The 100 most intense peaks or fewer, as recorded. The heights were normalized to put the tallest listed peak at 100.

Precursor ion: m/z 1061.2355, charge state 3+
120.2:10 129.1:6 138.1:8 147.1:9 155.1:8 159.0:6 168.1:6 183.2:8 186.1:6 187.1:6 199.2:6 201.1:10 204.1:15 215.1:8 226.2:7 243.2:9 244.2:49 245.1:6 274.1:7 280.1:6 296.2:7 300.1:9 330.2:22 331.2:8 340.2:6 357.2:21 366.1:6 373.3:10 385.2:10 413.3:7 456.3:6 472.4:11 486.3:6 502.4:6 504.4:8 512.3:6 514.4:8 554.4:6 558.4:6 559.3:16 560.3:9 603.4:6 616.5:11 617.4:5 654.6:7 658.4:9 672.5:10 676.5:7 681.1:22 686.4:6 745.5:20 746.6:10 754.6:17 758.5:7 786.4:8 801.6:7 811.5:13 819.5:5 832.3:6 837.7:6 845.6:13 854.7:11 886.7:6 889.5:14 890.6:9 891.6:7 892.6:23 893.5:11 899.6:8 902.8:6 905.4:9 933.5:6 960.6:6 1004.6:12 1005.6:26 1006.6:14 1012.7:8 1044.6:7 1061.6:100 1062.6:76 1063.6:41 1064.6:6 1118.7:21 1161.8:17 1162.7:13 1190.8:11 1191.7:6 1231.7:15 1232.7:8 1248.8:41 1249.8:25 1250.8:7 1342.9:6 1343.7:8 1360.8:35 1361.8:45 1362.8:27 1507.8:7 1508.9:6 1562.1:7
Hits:
#1 IEGLTDEFVNLEFLSLISVGLFSVSDLPK - 0.99
Mods: none
Calculated monoisotopic mass: 3180.6846 Da
Error: +0.0 ppm
Intensity explained: 48%
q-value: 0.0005
From protein: Acidic leucine-rich nuclear phosphoprotein 32 family member B (Anp32b, Q9EST5)
Protein positions: 34-62
Organism: Mus musculus
Order taken from the database: I1-E2, G3-L4, D6-E7, V19-G20
Identified fragments: 147.1 (y1 +K), 244.2 (y2 +P), 357.2 (y3 +L), 472.4 (y4 +D), 559.3 (y5 +S), 658.4 (y6 +V), 745.5 (y7 +S), 373.3 (y7²⁺), 892.6 (y8 +F), 1005.6 (y9 +L), 1161.8 (y11 +VG), 1248.8 (y12 +S), 1361.8 (y13 +I), 1562.1 (y15 +SL), 243.2 (b2 +IE), 413.3 (b4 +GL), 514.4 (b5 +T), 758.5 (b7 +DE), 905.4 (b8 +F), 1004.6 (b9 +V), 1118.7 (b10 +N), 1231.7 (b11 +L), 1360.8 (b12 +E), 1507.8 (b13 +F), 754.6 (b13²⁺), 854.7 (b15²⁺ +LS), 129.1 (y1-H2O), 1044.6 (y10-H2O), 845.6 (b15-H2O²⁺), 215.1 (a2), 486.3 (a5), 120.2 (immonium F), 746.6 (y7 iso1), 893.5 (y8 iso1), 1006.6 (y9 iso1), 1162.7 (y11 iso1), 1232.7 (b11 iso1), 1249.8 (y12 iso1), 1362.8 (y13 iso1), 1508.9 (b13 iso1)

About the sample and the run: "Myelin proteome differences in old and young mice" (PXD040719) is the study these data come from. Taxon: Mus musculus. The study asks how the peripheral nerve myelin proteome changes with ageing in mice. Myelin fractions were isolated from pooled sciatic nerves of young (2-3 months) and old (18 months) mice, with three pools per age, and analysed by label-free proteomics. Sample conditions: strain: C57BL/6J; material: sciatic nerve myelin fraction (pooled nerves); extract: myelin isolated by sucrose gradient ultracentrifugation. Protease used: trypsin. The mass spectrometer used was Orbitrap Fusion Lumos, with HCD as the fragmentation method. Expect fragment mass errors of up to 0.5 m/z.